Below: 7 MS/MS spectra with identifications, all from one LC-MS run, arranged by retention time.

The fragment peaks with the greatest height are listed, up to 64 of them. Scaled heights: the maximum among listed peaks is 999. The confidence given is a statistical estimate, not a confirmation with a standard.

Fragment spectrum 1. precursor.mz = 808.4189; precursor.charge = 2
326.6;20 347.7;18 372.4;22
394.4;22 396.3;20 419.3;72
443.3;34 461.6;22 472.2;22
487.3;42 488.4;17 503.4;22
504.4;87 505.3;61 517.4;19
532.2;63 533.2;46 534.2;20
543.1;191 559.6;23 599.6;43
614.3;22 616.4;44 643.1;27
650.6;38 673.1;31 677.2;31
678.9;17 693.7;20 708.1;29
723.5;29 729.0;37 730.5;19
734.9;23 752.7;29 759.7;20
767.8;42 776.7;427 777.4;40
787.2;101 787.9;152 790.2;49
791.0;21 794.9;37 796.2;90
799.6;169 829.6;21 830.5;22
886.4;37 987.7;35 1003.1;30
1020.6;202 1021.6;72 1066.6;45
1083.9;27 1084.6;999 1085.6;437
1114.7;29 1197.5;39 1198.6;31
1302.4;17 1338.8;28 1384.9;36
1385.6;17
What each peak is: 503.4 y5; 787.2 y7 +HM[Oxidation]; 394.4 y7(2+); 886.4 y8 +V; 987.7 y9 +T; 1084.6 y10 +P; 543.1 y10(2+); 1197.5 y11 +I; 419.3 b4; 532.2 b5 +I; 829.6 b8 +PTV; 1066.6 y10-H2O; 504.4 a5; 799.6 parent-H2O(2+); 1085.6 y10 isotope; 1198.6 y11 isotope
Proposed peptide: AAEFIPTVHM[Oxidation]SLAGR
Confidence: 99%
Modifications: oxidation on M10 | Source protein: Fibro-slime domain-containing protein/pilin isopeptide linkage domain-containing protein (SAMN02745229_01975, A0A1M5Z3J3) | Protein positions: 274-288 | Neutral mass: 1614.823 Da

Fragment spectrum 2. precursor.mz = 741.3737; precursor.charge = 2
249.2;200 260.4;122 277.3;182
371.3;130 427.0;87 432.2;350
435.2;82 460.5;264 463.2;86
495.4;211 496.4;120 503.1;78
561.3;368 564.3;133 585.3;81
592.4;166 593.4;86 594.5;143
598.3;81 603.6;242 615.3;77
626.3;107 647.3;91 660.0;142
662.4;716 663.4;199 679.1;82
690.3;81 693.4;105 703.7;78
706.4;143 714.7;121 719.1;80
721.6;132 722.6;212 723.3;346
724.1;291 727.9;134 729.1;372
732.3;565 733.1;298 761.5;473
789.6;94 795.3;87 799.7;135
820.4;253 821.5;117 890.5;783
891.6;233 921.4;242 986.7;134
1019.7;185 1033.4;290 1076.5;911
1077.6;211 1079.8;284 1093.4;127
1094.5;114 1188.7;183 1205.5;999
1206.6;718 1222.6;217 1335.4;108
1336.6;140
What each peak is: 260.4 y2 +LK; 561.3 y5 +TAE; 662.4 y6 +T; 761.5 y7 +V; 890.5 y8 +E; 1019.7 y9 +E; 1076.5 y10 +G; 1205.5 y11 +E; 603.6 y11(2+); 660.0 y12(2+) +L; 277.3 b2 +YL; 463.2 b4 +EG; 592.4 b5 +E; 820.4 b7 +EV; 921.4 b8 +T; 1093.4 b10 +TA; 1222.6 b11 +E; 1335.4 b12 +L; 371.3 y3-H2O; 249.2 a2; 435.2 a4; 564.3 a5; 732.3 parent-H2O(2+); 593.4 b5 isotope; 663.4 y6 isotope; 821.5 b7 isotope; 891.6 y8 isotope; 1077.6 y10 isotope; 1206.6 y11 isotope
Proposed peptide: YLEGEEVTTAELK
Confidence: 99%
Modifications: none | Source protein: Elongation factor G (fusA, A0A1M5ZRX4) | Protein positions: 242-254 | Neutral mass: 1480.733 Da

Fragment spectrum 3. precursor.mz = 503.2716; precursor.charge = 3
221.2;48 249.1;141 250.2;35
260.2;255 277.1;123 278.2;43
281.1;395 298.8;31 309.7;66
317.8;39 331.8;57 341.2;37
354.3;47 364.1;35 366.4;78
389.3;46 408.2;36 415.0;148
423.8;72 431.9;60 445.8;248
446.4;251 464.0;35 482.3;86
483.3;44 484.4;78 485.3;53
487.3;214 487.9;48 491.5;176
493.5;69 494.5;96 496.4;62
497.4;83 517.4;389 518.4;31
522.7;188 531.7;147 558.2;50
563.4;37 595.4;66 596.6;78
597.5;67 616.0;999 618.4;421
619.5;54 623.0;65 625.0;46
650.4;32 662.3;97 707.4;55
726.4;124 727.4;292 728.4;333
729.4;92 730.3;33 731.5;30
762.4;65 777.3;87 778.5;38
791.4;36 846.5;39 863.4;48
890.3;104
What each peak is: 260.2 y2 +LK; 446.4 y4 +AD; 517.4 y5 +A; 618.4 y6 +T; 366.4 y7(2+) +L; 846.5 y8 +D; 423.8 y8(2+); 563.4 b5; 662.3 b6 +V; 777.3 b7 +D; 389.3 b7(2+); 890.3 b8 +L; 445.8 b8(2+); 496.4 b9(2+) +T; 531.7 b10(2+) +A; 625.0 b12(2+) +AD; 415.0 y8-H2O(2+); 487.3 b9-H2O(2+); 616.0 b12-H2O(2+); 497.4 parent-H2O(3+); 518.4 y5 isotope; 619.5 y6 isotope; 778.5 b7 isotope
Proposed peptide: GVKYDVDLTAADLK
Confidence: 99%
Modifications: none | Source protein: Pyruvate, phosphate dikinase (SAMN02745229_00955, A0A1M5W8Z3) | Protein positions: 168-181 | Neutral mass: 1506.793 Da

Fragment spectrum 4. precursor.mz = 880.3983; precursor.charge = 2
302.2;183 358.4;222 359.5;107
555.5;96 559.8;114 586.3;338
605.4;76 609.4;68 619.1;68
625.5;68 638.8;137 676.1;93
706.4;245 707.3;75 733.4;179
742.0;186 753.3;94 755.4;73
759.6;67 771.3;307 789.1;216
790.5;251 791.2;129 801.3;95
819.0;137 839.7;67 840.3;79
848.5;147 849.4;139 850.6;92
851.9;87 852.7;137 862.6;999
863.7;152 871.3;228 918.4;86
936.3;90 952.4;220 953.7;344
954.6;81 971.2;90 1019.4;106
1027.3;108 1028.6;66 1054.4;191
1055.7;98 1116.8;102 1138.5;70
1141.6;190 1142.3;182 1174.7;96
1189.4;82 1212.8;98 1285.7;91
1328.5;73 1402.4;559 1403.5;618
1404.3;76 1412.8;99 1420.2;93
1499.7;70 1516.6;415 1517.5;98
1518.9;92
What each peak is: 358.4 y3 +NPK; 586.3 y5 +EV; 733.4 y6 +F; 790.5 y7 +G; 953.7 y8 +Y; 1054.4 y9 +T; 1141.6 y10 +S; 1212.8 y11 +A; 1412.8 y13 +EA; 771.3 y14(2+) +E; 619.1 b6; 706.4 b7 +S; 1027.3 b10 +TYG; 1174.7 b11 +F; 1402.4 b13 +EV; 1516.6 b14 +N; 952.4 b9-H2O; 1499.7 b14-NH3; 871.3 parent-H2O(2+); 707.3 b7 isotope; 954.6 y8 isotope; 1517.5 b14 isotope
Proposed peptide: M[Oxidation]AEEAASTYGFEVNPK
Confidence: 99%
Modifications: oxidation on M1 | Source protein: Formate acetyltransferase (SAMN02745229_02783, A0A1M5ZWD1) | Protein positions: 124-139 | Neutral mass: 1758.782 Da

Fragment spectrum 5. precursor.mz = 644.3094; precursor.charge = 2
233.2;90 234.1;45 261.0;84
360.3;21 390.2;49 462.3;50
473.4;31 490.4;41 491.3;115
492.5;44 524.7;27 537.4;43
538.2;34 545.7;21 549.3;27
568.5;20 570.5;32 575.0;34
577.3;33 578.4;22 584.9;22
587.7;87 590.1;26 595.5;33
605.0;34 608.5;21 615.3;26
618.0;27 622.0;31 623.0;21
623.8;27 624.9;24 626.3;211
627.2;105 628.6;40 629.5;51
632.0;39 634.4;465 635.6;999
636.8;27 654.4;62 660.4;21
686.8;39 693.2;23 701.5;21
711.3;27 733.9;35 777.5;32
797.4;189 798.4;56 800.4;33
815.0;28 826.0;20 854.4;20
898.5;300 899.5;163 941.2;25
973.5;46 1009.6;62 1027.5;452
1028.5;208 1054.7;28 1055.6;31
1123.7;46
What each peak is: 462.3 y4; 577.3 y5 +D; 634.4 y6 +G; 797.4 y7 +Y; 898.5 y8 +T; 1027.5 y9 +E; 587.7 y10(2+) +F; 261.0 b2 +LF; 390.2 b3 +E; 491.3 b4 +T; 654.4 b5 +Y; 711.3 b6 +G; 1054.7 b9 +DDL; 473.4 b4-H2O; 233.2 a2; 635.6 parent-H2O(2+); 899.5 y8 isotope; 1028.5 y9 isotope
Proposed peptide: LFETYGDDLSK
Confidence: 99%
Modifications: none | Source protein: Uncharacterized protein (SAMN02745229_02558, A0A1M5ZQ71) | Protein positions: 80-90 | Neutral mass: 1286.604 Da

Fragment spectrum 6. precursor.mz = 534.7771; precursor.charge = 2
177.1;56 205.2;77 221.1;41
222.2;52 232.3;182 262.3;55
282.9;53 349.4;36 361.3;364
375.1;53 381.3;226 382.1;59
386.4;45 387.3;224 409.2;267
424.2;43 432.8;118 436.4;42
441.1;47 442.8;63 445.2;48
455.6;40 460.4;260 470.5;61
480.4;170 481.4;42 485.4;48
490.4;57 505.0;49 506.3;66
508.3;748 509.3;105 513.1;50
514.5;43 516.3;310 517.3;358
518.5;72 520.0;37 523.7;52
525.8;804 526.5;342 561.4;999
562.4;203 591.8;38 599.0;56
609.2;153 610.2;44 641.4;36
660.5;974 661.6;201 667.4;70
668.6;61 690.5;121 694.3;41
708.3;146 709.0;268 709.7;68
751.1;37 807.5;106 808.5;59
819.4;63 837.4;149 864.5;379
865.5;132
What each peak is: 232.3 y2 +GR; 361.3 y3 +E; 460.4 y4 +V; 561.4 y5 +T; 660.5 y6 +V; 807.5 y7 +F; 864.5 y8 +G; 432.8 y8(2+); 205.2 b2 +GF; 262.3 b3 +G; 409.2 b4 +F; 508.3 b5 +V; 609.2 b6 +T; 708.3 b7 +V; 837.4 b8 +E; 490.4 b5-H2O; 690.5 b7-H2O; 819.4 b8-H2O; 177.1 a2; 381.3 a4; 480.4 a5; 525.8 parent-H2O(2+); 509.3 b5 isotope; 562.4 y5 isotope; 610.2 b6 isotope; 661.6 y6 isotope; 808.5 y7 isotope; 865.5 y8 isotope
Proposed peptide: GFGFVTVEGR
Confidence: 99%
Modifications: none | Source protein: Ribonuclease R (rnr, A0A1M5QF92) | Protein positions: 92-101 | Neutral mass: 1067.540 Da

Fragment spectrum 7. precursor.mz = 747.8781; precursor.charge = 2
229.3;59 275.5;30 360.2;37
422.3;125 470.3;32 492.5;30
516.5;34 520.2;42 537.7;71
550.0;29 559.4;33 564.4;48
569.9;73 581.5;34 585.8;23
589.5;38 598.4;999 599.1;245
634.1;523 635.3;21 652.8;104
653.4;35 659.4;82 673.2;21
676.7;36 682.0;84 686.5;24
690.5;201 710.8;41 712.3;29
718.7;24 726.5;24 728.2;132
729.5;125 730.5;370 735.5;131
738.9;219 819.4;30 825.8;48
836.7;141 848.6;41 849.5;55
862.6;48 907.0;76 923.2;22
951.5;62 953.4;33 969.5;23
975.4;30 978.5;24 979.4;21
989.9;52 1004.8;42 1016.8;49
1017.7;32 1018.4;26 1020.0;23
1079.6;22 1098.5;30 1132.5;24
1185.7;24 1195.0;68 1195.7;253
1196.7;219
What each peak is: 422.3 y3 +FKK; 836.7 y7; 951.5 y8 +D; 1098.5 y9 +F; 1195.7 y10 +P; 598.4 y10(2+); 634.1 y11(2+) +A; 690.5 y12(2+) +L; 229.3 b2 +DL; 659.4 b6; 730.5 b7 +A; 516.5 a5; 738.9 parent-H2O(2+); 1196.7 y10 isotope
Proposed peptide: DLAPFDAIDDFKK
Confidence: 99%
Modifications: none | Source protein: Pyruvate:ferredoxin oxidoreductase (SAMN02745229_01393, A0A1M5XY24) | Protein positions: 193-205 | Neutral mass: 1493.742 Da

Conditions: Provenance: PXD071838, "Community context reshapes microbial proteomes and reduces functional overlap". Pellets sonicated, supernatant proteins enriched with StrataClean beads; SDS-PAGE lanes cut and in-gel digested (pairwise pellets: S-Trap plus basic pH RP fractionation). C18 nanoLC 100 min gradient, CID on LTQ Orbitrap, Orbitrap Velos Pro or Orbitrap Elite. The enzyme used for digestion was trypsin. Fragmentation was done with CID. Fragments were measured at unit resolution, so match them within 0.5 m/z.